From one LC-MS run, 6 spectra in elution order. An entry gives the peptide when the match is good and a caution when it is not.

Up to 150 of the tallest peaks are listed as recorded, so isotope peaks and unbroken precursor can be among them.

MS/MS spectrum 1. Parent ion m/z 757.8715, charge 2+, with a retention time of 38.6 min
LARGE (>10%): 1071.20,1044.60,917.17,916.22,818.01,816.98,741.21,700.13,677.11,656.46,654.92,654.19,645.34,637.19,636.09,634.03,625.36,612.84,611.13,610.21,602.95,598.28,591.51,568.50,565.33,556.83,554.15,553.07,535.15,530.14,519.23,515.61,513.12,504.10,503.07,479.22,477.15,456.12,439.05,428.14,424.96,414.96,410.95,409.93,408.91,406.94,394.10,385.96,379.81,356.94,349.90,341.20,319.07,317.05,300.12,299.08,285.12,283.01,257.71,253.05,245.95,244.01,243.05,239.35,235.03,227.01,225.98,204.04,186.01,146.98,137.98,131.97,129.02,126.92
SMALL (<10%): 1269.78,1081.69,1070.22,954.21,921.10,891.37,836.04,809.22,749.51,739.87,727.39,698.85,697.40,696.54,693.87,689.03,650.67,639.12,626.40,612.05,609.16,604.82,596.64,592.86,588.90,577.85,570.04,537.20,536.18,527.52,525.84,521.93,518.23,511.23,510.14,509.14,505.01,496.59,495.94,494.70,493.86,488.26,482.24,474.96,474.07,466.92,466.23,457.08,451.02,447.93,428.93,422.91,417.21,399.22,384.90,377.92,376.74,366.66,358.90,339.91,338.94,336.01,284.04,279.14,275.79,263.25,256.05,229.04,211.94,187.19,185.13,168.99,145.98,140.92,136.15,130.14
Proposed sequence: ANNQK[+43.0058]VYTPHDGK
Chance of being right: 90%
Labelled peaks:
129.02,y1-H2O
146.98,y1
168.99,b2-NH3
186.01,b2
204.04,y2
283.01,b3-NH3
300.12,b3
319.07,y3
428.14,b4
456.12,y4
457.08,y4 isotope
535.15,y5-H2O or y9-H2O++
553.07,y5
654.19,y6
916.22,y8
917.17,y8 isotope

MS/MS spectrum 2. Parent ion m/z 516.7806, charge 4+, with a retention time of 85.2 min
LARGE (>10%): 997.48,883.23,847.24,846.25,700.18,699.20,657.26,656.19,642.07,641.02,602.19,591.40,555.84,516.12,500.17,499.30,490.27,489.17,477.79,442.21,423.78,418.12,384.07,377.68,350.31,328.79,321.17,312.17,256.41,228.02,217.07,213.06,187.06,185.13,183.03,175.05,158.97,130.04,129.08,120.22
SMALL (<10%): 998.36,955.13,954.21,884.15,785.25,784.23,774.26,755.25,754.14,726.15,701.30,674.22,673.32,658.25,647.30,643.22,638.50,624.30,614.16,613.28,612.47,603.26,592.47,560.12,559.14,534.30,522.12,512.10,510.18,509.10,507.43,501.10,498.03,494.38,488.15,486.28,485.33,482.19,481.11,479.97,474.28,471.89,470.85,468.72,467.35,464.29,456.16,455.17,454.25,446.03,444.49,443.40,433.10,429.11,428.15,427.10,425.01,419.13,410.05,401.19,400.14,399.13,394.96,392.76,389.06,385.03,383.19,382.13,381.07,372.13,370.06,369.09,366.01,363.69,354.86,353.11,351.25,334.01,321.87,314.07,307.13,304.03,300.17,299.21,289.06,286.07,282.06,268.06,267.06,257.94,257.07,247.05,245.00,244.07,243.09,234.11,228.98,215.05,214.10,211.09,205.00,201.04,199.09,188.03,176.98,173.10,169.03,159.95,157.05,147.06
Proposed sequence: unidentified

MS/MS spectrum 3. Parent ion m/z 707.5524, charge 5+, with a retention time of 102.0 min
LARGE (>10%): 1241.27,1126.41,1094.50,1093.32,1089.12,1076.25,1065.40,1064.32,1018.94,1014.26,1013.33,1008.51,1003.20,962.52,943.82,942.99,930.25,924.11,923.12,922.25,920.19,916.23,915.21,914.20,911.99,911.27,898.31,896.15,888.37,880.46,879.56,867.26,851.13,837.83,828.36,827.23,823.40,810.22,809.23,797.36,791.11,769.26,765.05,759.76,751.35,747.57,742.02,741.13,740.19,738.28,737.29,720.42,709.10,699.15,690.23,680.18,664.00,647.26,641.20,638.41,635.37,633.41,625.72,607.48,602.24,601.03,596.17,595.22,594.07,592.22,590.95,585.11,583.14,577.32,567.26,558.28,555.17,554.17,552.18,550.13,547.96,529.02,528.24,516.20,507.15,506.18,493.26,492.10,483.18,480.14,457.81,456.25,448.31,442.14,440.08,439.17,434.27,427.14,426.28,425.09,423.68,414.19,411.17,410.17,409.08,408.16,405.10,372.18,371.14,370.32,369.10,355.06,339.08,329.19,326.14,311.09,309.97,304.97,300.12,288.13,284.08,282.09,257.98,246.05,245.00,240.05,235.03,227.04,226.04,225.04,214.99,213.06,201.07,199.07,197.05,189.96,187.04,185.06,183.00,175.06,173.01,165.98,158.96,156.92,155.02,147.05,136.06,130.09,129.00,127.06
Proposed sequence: AEK[+43.0058]LTLSHPSDAPQIQEM[+15.9949]KEDLVSSWEHIR
Chance of being right: 80%
Labelled peaks:
156.92,y1-H2O
158.96,immonium W
173.01,a2
175.06,y1
201.07,b2
288.13,y2
425.09,y3
426.28,y3 isotope
554.17,y4
555.17,y4 isotope
699.15,b6
740.19,y5
769.26,b7-NH3
827.23,y6
828.36,y6 isotope
880.46,b16++
914.20,y7
915.21,y7 isotope
1008.51,y16++
1013.33,y8
1126.41,y9

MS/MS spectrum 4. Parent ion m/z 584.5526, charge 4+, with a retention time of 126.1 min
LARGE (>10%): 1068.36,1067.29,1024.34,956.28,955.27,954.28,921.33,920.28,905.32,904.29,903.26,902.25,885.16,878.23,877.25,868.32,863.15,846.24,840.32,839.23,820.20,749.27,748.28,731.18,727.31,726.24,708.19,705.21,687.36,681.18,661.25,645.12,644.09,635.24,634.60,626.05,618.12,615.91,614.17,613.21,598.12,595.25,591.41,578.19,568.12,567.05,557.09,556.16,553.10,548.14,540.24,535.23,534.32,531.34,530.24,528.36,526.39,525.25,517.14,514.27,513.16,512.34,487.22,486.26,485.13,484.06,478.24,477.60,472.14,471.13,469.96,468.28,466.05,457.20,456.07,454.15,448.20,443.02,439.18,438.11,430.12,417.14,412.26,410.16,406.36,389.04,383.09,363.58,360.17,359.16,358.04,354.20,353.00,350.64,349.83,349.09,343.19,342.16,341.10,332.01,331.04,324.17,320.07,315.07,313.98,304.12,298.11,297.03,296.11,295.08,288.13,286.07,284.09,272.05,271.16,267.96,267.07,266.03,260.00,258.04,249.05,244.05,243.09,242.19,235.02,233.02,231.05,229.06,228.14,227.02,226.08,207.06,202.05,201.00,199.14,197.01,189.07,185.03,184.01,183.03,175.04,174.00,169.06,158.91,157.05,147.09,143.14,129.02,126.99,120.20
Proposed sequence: no reliable match

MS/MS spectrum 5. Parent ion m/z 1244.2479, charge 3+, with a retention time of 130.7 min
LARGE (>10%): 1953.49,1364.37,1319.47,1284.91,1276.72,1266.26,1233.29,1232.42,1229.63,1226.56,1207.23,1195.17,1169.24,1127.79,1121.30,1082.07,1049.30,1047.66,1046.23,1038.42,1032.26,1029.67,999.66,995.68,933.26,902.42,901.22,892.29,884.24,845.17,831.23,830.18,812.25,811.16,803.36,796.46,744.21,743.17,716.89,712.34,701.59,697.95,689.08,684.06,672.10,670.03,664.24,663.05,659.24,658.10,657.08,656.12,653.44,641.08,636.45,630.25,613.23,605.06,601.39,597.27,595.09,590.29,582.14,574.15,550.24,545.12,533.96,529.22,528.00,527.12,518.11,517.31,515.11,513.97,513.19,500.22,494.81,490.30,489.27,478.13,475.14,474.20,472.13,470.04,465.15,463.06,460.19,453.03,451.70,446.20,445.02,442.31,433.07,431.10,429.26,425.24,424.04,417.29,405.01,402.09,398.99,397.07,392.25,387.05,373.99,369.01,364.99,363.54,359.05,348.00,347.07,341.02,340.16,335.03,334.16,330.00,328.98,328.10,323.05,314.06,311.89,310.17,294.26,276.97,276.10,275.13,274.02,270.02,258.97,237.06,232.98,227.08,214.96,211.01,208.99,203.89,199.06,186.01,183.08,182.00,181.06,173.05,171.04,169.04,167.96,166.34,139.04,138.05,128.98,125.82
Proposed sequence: ADM[+15.9949]EAEAPTFQALEDFSAELIDSGHHASPEIEKK via the M+1 peak
Chance of being right: 90%
Labelled peaks:
128.98,y1-H2O
334.16,b3
463.06,b4
500.22,y4-NH3
517.31,y4
533.96,b5
663.05,b6
664.24,b6 isotope
743.17,y6
830.18,y7
901.22,y8
999.66,y27+++
1038.42,y9
1195.17,b33+++
1226.56,y22++
1232.42,y11
1233.29,y11 isotope
1319.47,y12

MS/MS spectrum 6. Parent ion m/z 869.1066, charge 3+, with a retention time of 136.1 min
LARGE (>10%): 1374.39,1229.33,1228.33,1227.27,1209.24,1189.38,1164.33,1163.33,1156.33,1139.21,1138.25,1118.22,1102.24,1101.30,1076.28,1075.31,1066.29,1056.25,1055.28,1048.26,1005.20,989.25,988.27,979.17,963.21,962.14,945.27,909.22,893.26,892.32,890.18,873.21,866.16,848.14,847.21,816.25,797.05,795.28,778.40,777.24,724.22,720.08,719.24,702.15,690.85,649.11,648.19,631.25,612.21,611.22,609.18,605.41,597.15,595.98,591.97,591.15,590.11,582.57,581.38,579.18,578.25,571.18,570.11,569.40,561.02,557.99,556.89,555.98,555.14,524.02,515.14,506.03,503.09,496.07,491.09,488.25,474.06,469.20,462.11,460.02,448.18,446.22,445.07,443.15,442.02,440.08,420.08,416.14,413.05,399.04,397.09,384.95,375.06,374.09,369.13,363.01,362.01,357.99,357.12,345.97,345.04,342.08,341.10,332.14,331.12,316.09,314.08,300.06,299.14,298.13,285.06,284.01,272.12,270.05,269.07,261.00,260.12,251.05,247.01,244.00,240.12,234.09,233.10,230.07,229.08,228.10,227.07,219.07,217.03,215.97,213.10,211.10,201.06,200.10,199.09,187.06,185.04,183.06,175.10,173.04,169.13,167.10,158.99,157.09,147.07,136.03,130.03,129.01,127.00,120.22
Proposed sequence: KGYVSLEDYTAFLIDK[+43.0058]ESENIK
Chance of being right: 80%
Labelled peaks:
129.01,y1-H2O
136.03,immonium Y
147.07,y1
175.10,b3++
260.12,y2
357.12,y3-NH3
374.09,y3
448.18,b4
503.09,y4 or y8++
590.11,y5
591.15,y5 isotope
631.25,b6-NH3
648.19,b6
719.24,y6
720.08,y6 isotope
777.24,b7
892.32,b8
893.26,b8 isotope
1055.28,b9
1056.25,b9 isotope
1156.33,b10

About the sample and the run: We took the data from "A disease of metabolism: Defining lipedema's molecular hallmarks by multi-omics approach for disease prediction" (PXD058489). The sample was taken from Homo sapiens. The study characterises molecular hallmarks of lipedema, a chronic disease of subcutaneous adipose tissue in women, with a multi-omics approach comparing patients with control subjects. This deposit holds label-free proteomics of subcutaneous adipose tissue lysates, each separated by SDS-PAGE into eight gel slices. Sample details: run type: fraction series; material: subcutaneous adipose tissue; fraction: gel slice 1. The enzyme used for digestion was trypsin. These spectra were measured on Orbitrap Fusion Lumos. Fragment masses are of low resolution, good to about 0.5 m/z.